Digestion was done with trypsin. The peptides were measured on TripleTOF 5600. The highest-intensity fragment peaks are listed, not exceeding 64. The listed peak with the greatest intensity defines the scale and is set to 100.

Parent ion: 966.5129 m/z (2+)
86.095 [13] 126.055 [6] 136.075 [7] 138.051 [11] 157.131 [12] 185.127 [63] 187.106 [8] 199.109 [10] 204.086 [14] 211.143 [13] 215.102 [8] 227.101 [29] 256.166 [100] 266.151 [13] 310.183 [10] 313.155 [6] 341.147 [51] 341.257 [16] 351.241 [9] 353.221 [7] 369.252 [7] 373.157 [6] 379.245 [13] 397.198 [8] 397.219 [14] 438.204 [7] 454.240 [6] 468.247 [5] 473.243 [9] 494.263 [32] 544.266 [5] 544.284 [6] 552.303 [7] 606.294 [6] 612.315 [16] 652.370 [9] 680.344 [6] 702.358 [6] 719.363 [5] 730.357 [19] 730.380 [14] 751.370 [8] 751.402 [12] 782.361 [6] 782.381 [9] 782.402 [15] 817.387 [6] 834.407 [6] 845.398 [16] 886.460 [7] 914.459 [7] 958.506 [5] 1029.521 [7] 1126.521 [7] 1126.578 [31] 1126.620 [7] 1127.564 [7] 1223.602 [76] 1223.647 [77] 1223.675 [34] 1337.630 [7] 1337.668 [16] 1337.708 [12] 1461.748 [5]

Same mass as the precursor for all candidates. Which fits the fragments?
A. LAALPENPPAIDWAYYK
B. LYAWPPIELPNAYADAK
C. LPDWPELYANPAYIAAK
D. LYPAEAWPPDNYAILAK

Answer: A

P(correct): 0.99
Fragment ions: 86.095 -> immonium L/I | 136.075 -> immonium Y | 157.131 -> a2 | 185.127 -> b2 | 256.166 -> b3 | 266.151 -> internal PPA | 310.183 -> y2 | 341.147 -> internal PEN | 341.257 -> a4 | 351.241 -> b4-H2O | 353.221 -> internal AALP | 369.252 -> b4 | 438.204 -> internal PENP | 473.243 -> y3 | 494.263 -> internal PPAID | 544.284 -> y4 | 606.294 -> internal PENPPA | 612.315 -> y10^2 | 680.344 -> internal PPAIDW | 730.357 -> y5 | 782.381 -> y13^2 | 845.398 -> y6 | 886.460 -> b9-NH3 | 1029.521 -> y8 | 1126.578 -> y9 | 1223.602 -> y10 | 1337.668 -> y11